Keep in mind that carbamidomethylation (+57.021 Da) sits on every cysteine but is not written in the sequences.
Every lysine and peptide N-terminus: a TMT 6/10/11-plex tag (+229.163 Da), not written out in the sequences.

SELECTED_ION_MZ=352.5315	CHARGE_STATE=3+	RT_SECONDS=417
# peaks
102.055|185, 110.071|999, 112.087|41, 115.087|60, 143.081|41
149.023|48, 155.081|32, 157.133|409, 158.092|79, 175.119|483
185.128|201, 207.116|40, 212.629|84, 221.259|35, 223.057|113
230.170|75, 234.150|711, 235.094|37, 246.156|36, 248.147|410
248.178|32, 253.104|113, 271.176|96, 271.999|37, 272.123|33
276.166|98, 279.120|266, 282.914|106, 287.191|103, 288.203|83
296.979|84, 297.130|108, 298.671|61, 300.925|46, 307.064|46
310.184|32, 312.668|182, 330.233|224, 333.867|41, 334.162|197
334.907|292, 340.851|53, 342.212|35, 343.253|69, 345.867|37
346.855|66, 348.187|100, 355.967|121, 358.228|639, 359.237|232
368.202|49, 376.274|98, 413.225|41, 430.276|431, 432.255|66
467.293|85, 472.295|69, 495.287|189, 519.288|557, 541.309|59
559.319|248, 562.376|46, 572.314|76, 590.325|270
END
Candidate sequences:
#1 LENGHTR - strong, 95%
Modifications: only the fixed ones; Precursor error: +0.4 ppm; Intensity explained: 22%; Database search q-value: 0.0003; Source protein: Uncharacterized protein (E8L03_09995, A0ABX6NGH8); Protein's organism: Oceanidesulfovibrio marinus; Precursor neutral mass: 1054.573 Da; Order not fixed by the main ion series: N3-G4
Fragment matches: 102.055 is imm. E, 110.071 is imm. H, 112.087 is imm. R-17, 158.092 is y1-17, 175.119 is y1, 207.116 is y3^2+, 230.170 is tag ion, 276.166 is y2, 343.253 is b1, 346.855 is parent-17^3+, 413.225 is y3, 472.295 is b2
Likely co-fragmented peptide: GAHEAAIR (3+, m/z 351.87): 288.203 is y2, 358.228 is b2, 359.237 is y3, 430.276 is y4, 495.287 is b3, 559.319 is y5

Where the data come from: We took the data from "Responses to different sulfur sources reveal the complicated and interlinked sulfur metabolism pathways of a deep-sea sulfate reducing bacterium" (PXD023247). The sample comes from Oceanidesulfovibrio marinus. Experimental condition: run type: fraction series; strain: CS1; material: cells. The enzyme used for digestion was trypsin. Precursors were fragmented using HCD; instrument: Q Exactive Plus.